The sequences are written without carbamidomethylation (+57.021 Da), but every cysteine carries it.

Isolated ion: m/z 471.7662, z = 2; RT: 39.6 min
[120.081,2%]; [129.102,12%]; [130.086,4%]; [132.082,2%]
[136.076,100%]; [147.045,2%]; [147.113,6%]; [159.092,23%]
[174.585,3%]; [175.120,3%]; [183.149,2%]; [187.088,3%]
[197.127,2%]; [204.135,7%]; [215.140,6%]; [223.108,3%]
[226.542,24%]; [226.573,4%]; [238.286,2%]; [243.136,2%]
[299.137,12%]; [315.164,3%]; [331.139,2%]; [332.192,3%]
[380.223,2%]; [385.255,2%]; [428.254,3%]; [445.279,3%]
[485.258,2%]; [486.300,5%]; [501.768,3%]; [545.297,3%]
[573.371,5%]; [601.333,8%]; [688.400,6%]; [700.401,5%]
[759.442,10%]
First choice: ELVDTPIR (medium); alternatively EIVDTPIR (very low)
Measured neutral mass: 941.518 Da
Peak assignments, assuming the first:
y1 175.120
a2 215.140
b2 243.136
y3 385.255
y4 486.300
y5 601.333
y6 700.401
Likely also present: YYSGWADKIQGK, 3+, precursor 472.57. Ions: y1 147.113, y2 204.135, y3 332.192, y4 445.279, y5 573.371, y6 688.400, y7 759.442

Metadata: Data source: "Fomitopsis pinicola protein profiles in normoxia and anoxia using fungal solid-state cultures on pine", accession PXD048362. Species: Fomitopsis pinicola. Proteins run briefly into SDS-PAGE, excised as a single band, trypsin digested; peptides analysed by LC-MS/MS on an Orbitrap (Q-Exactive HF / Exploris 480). The proteins underwent trypsin digestion. The peptides were measured on Orbitrap Exploris 480.